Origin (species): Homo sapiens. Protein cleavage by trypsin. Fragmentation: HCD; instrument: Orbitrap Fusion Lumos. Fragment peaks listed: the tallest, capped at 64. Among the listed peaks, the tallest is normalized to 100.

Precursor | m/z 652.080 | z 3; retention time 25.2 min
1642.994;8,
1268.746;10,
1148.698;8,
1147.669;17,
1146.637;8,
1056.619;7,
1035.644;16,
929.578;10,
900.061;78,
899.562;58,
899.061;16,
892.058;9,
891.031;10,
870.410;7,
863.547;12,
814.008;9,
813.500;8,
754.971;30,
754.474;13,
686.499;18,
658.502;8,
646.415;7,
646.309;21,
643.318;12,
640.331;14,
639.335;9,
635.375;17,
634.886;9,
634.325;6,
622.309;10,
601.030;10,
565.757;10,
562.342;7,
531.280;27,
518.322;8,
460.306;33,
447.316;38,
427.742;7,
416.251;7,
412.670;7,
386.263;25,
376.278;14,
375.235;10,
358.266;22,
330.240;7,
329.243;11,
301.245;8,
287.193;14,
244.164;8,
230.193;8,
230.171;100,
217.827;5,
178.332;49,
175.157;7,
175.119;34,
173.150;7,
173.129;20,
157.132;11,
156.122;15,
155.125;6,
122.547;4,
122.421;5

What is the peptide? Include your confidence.
[TMT6plex]-VK[TMT6plex]PHDK[TMT6plex]DAK[TMT6plex]
ID confidence: 99%

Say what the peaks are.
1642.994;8 ?,
1268.746;10 y7,
1148.698;8 ?,
1147.669;17 ?,
1146.637;8 ?,
1056.619;7 ?,
1035.644;16 b5,
929.578;10 ?,
900.061;78 ?,
899.562;58 ?,
899.061;16 ?,
892.058;9 ?,
891.031;10 ?,
870.410;7 ?,
863.547;12 ?,
814.008;9 y8^2 isotope,
813.500;8 y8^2,
754.971;30 ?,
754.474;13 b7^2,
686.499;18 b2,
658.502;8 a2,
646.415;7 precursor-17^3,
646.309;21 ?,
643.318;12 ?,
640.331;14 ?,
639.335;9 ?,
635.375;17 ?,
634.886;9 y7^2,
634.325;6 ?,
622.309;10 ?,
601.030;10 ?,
565.757;10 ?,
562.342;7 y3,
531.280;27 ?,
518.322;8 b5^2,
460.306;33 y4^2,
447.316;38 y2,
427.742;7 ?,
416.251;7 ?,
412.670;7 ?,
386.263;25 ?,
376.278;14 y1,
375.235;10 ?,
358.266;22 y1-18,
330.240;7 ?,
329.243;11 b1,
301.245;8 a1,
287.193;14 ?,
244.164;8 ?,
230.193;8 ?,
230.171;100 intact tag,
217.827;5 ?,
178.332;49 ?,
175.157;7 ?,
175.119;34 ?,
173.150;7 ?,
173.129;20 ?,
157.132;11 ?,
156.122;15 ?,
155.125;6 ?,
122.547;4 ?,
122.421;5 ?

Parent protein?
Serine/threonine-protein phosphatase 5 (PPP5C, P53041), residues 125 to 133.

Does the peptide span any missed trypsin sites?
Yes; the enzyme missed 1, after K6.

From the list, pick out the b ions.
b1, b2, b5 and b7.

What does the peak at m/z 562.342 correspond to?
The signal at m/z 562.342 corresponds to y3, namely the last 3 residues (DAK), charge 1+.